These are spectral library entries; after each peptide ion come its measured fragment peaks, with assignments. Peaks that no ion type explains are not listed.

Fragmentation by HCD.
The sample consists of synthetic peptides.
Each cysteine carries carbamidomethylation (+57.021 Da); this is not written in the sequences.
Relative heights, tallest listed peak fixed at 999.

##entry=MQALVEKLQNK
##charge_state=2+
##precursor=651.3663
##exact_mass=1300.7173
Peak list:
- 331.14 999 "b3"
- 260.11 998 "b2"
- 1042.62 929 "y9"
- 858.50 668 "y7"
- 759.44 546 "y6"
- 971.59 456 "y8"
- 630.39 284 "y5"
- 502.30 272 "y4"
- 577.33 269 "y10-NH3 2+"
- 243.08 269 "b2-NH3"
- 261.16 212 "y2"
- 444.23 175 "b4"
- 521.82 159 "y9 2+"
- 129.10 151 "y1-H2O"
- 576.84 149 "y10-H2O 2+"
- 1025.60 126 "y9-NH3"
- 389.21 124 "y3"
- 585.85 123 "y10 2+"
- 372.19 104 "y3-NH3"
- 104.05 100 "M immonium"
- 416.23 98 "a4"
- 742.41 94 "y6-NH3"
- 841.48 88 "y7-NH3"
- 741.42 86 "y6-H2O"
- 200.10 80 "QA internal"
- 371.20 75 "y3-H2O"
- 314.12 71 "b3-NH3"
- 147.11 68 "y1"
- 486.30 66 "y8 2+"
- 313.19 64 "QAL internal"
- 240.13 61 "EK-H2O internal"
- 543.30 59 "b5"
- 284.20 58 "ALV internal"
- 185.13 57 "AL internal"
- 913.52 57 "b8"
- 1153.66 54 "y10-NH3"
- 232.11 54 "a2"
- 413.24 51 "ALVE internal"
- 429.76 48 "y7 2+"
- 1041.57 48 "b9"
- 258.14 48 "EK internal"
- 1170.69 47 "y10"
- 613.37 45 "y5-NH3"
- 954.56 44 "y8-NH3"
- 244.13 44 "y2-NH3"
- 470.30 43 "LVEK internal"
- 499.29 41 "EKLQ internal"
- 157.13 41 "AL-CO internal"
- 130.09 41 "y1-NH3"
- 1024.61 40 "y9-H2O"
- 242.15 33 "LQ internal"
- 427.20 33 "b4-NH3"
- 642.85 33 "prec-NH3 2+"
- 357.21 32 "VEK internal"
- 840.49 31 "y7-H2O"
- 485.27 30 "y4-NH3"
- 515.30 29 "a5"
- 172.11 27 "QA-CO internal"
- 412.25 26 "QALV internal"
- 895.50 25 "b8-H2O"
- 484.29 23 "y4-H2O"
- 1155.62 21 "b10"
- 243.14 19 "y2-H2O"
How sure: 0.99

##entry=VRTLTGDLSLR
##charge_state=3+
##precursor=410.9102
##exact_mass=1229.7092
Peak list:
- 375.23 999 "y3"
- 743.40 651 "b7"
- 488.32 585 "y4"
- 470.31 376 "b4"
- 660.37 335 "y6"
- 175.12 291 "y1"
- 357.22 215 "b3"
- 288.20 196 "y2"
- 442.31 171 "a4"
- 603.35 167 "y5"
- 201.12 162 "LS internal"
- 239.15 140 "b2-NH3"
- 173.13 123 "LS-CO internal"
- 628.38 119 "b6"
- 571.35 94 "b5"
- 256.18 85 "b2"
- 642.36 85 "y6-H2O"
- 725.39 84 "b7-H2O"
- 553.35 68 "b5-H2O"
- 358.21 64 "y3-NH3"
- 761.42 62 "y7"
- 329.23 61 "a3"
- 286.18 61 "b5 2+"
- 340.20 60 "b3-NH3"
- 271.18 59 "y2-NH3"
- 158.09 59 "y1-NH3"
- 274.10 58 "TGD internal"
- 187.14 52 "TL-CO internal"
- 120.08 42 "b2-NH3 2+"
- 600.38 40 "a6"
- 173.06 35 "GD internal"
- 159.08 33 "TG internal"
- 585.34 33 "y5-H2O"
- 244.66 29 "y4 2+"
- 215.14 26 "TL internal"
- 566.33 21 "y10 2+"
- 131.08 21 "TG-CO internal"
- 363.20 20 "b7-H2O 2+"
- 339.21 18 "b3-H2O"
- 183.11 17 "LS-H2O internal"
- 610.37 16 "b6-H2O"
- 112.09 16 "R-NH3 immonium"
- 856.48 15 "b8"
How sure: 0.99

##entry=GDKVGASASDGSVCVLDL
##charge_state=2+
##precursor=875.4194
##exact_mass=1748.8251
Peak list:
- 809.87 999 "b17 2+"
- 1390.63 601 "b15"
- 1131.53 590 "b13"
- 695.82 480 "b15 2+"
- 752.36 423 "b16 2+"
- 360.21 413 "y3"
- 229.12 404 "y2-H2O"
- 1291.56 364 "b14"
- 247.13 352 "y2"
- 686.81 343 "b15-H2O 2+"
- 743.35 334 "b16-H2O 2+"
- 528.28 328 "b6"
- 646.28 327 "b14 2+"
- 619.31 325 "y5"
- 488.22 314 "CVLD internal"
- 400.22 309 "b4"
- 637.28 282 "b14-H2O 2+"
- 260.11 280 "VC internal"
- 686.35 261 "b8"
- 888.41 259 "b10"
- 866.41 204 "prec-H2O 2+"
- 1113.51 169 "b13-H2O"
- 615.31 165 "b7"
- 373.19 160 "CVL internal"
- 1032.46 140 "b12"
- 800.87 139 "b17-H2O 2+"
- 328.19 136 "VLD internal"
- 1503.71 131 "b16"
- 459.28 117 "y4"
- 773.38 117 "b9"
- 301.15 99 "b3"
- 945.43 97 "b11"
- 457.24 97 "b5"
- 1064.50 94 "y10"
- 382.21 94 "b4-H2O"
- 232.11 92 "VC-CO internal"
- 283.14 91 "b3-H2O"
- 1350.62 91 "y14"
- 213.16 86 "VL internal"
- 132.10 74 "y1"
- 133.04 69 "C(cam) immonium"
- 1222.56 66 "y12"
- 862.43 64 "y8"
- 668.34 62 "b8-H2O"
- 1372.62 56 "b15-H2O"
- 597.30 54 "b7-H2O"
- 755.37 53 "b9-H2O"
- 1135.52 51 "y11"
- 359.18 50 "VCV internal"
- 1014.45 47 "b12-H2O"
- 185.16 46 "VL-CO internal"
- 977.46 43 "y9"
- 1103.53 43 "a13"
- 718.38 43 "y6"
- 1362.63 39 "a15"
How sure: 0.99

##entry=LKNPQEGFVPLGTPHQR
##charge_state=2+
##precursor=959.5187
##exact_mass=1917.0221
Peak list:
- 905.50 999 "y8"
- 781.91 497 "y14 2+"
- 838.93 330 "y15 2+"
- 1562.81 319 "y14"
- 1208.66 287 "y11"
- 356.23 255 "b3"
- 1013.54 251 "b9"
- 951.02 239 "prec-NH3 2+"
- 537.29 237 "y4"
- 1004.56 187 "y9"
- 242.19 174 "b2"
- 1337.69 126 "y12"
- 695.36 111 "y6"
- 950.53 107 "prec-H2O 2+"
- 710.39 95 "b6"
- 658.32 83 "PQEGFV internal"
- 830.42 77 "y15-NH3 2+"
- 902.98 67 "y16 2+"
- 914.47 60 "b8"
- 1382.75 56 "b13 iso1"
- 175.12 53 "y1"
- 355.16 49 "PQE internal"
- 773.39 48 "y14-NH3 2+"
- 1151.63 47 "y10"
- 1381.74 46 "b13"
- 469.21 41 "NPQE internal"
- 303.18 41 "y2"
- 996.52 39 "b9-NH3"
- 1223.67 38 "b11"
- 226.12 37 "PQ internal"
- 638.34 34 "y5"
- 1676.86 32 "y15"
- 338.22 32 "b3-H2O"
- 985.55 31 "a9"
- 1465.74 28 "y13"
- 772.91 28 "y14-H2O 2+"
- 340.16 28 "NPQ internal"
- 897.45 27 "b8-NH3"
- 888.48 26 "y8-NH3"
- 1545.78 26 "y14-NH3"
- 581.34 25 "b5"
- 995.52 25 "b9-H2O"
- 412.19 25 "PQEG internal"
- 808.45 23 "y7"
- 725.37 23 "y13-NH3 2+ iso1"
- 733.39 22 "y13 2+"
- 339.20 22 "b3-NH3"
- 440.24 18 "y3"
- 724.87 17 "y13-NH3 2+"
- 829.91 16 "y15-H2O 2+"
How sure: 0.99